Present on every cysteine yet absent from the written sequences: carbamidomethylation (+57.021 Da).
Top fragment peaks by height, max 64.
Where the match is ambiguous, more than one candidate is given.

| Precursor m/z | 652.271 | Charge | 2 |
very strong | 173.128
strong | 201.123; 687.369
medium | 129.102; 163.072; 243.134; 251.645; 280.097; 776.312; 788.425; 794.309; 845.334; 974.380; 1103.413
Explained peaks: 173.128 -> a2, 201.123 -> b2, 163.072 -> y2, 1103.413 -> y9, 845.334 -> y7, 243.134 -> internal-LE, 974.380 -> y8
Top candidate: SLEEEKYDM(+15.99)SG
Assignment confidence: probable
Other possibilities: -
PTMs: oxidation on M9; Elemental formula: C53H82N12O24S; Calculated monoisotopic mass: 1302.5286 Da; Backbone bonds with an ion: 4 of 10; Termini: one end was not made by the enzyme

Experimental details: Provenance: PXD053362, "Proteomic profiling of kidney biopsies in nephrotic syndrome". Taxon: Homo sapiens. Experimental condition: material: laser-microdissected kidney biopsy tissue (FFPE); clinical group: idiopathic nephrotic syndrome. Digestion protease: trypsin. Mass spectrometer: Orbitrap Exploris 480. Fragmentation method: HCD.